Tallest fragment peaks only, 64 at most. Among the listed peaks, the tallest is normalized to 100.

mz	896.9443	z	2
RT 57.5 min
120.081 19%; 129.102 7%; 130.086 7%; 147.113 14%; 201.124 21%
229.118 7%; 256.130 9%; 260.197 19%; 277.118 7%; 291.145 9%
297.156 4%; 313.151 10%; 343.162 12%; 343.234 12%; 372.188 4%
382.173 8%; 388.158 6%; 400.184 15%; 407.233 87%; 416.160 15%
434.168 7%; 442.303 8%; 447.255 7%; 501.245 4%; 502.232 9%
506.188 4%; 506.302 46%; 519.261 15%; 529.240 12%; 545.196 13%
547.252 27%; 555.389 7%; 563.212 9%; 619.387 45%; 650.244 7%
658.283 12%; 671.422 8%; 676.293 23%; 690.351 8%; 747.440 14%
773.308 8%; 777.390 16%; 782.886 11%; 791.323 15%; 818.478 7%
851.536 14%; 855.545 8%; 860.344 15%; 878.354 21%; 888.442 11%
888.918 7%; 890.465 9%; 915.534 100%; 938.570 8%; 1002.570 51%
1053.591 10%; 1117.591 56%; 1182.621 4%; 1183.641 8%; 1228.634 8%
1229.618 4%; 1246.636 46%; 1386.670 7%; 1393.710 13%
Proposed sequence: DLGGGFEDSPAQLVM(+15.99)LK
Probability correct: 0.99
Modified residues: oxidation on M15
Chemical formula: C78H125N19O27S
Calculated mass: 1791.8713 Da
Error: +1.5 ppm
From protein: Leucine-rich repeat-containing protein 31 (LRRC31, Q6UY01)
Neutral mass: 1791.874 Da
Order not fixed by the main ion series: D1-L2
Ion assignments: 147.113 y1; 260.197 y2; 407.233 y3; 506.302 y4; 619.387 y5; 747.440 y6; 818.478 y7; 915.534 y8; 1002.570 y9; 1117.591 y10; 1246.636 y11; 1393.710 y12; 782.886 y15²⁺; 229.118 b2; 343.162 b4; 400.184 b5; 547.252 b6; 676.293 b7; 791.323 b8; 878.354 b9; 129.102 y1-H2O; 130.086 y1-NH3; 343.234 y3-CH4SO; 442.303 y4-CH4SO; 555.389 y5-CH4SO; 851.536 y8-CH4SO; 938.570 y9-CH4SO; 1053.591 y10-CH4SO; 1228.634 y11-H2O; 1229.618 y11-NH3; 382.173 b5-H2O; 529.240 b6-H2O; 658.283 b7-H2O; 773.308 b8-H2O; 860.344 b9-H2O; 201.124 a2; 372.188 a5; 519.261 a6; 256.130 SPA internal; 277.118 FE internal; 297.156 PAQ internal; 120.081 imm(F)

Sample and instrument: In terms of species, the sample is from Homo sapiens. The peptides come from proteins digested with trypsin. Ions fragmented via HCD.